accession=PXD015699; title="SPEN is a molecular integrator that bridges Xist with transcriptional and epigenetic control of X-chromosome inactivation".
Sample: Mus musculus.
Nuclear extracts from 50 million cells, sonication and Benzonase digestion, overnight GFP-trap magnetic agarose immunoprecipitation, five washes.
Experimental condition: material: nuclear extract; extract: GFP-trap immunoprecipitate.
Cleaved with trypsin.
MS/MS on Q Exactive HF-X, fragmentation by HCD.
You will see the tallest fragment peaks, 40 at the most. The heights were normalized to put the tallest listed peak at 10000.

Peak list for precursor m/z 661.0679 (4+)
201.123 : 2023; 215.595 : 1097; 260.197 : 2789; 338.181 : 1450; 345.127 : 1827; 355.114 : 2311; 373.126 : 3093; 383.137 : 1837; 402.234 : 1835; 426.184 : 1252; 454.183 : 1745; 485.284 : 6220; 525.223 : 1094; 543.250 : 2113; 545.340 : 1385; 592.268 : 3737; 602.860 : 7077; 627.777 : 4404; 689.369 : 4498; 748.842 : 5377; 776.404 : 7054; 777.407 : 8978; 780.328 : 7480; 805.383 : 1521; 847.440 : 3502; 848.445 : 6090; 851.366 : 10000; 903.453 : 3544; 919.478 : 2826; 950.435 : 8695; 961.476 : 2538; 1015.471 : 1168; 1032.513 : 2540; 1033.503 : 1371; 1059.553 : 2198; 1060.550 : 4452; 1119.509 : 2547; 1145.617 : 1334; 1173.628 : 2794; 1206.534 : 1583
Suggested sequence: EQREPHSFQDLEIENEDLREK
Match confidence: 90%
Other possibilities: none close
Calculated mass: 2640.2416 Da
Share of listed intensity explained: 14%
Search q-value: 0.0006
Protein: Uveal autoantigen with coiled-coil domains and ankyrin repeats (Uaca, Q8CGB3)
Position in protein: 294-314
Precursor neutral mass: 2640.242 Da
Matched peaks: b4 543.25; y4 545.34; b10²⁺ 627.78; b12²⁺ 748.84; b13²⁺ 805.38; y7 903.45; y8-NH3 1015.47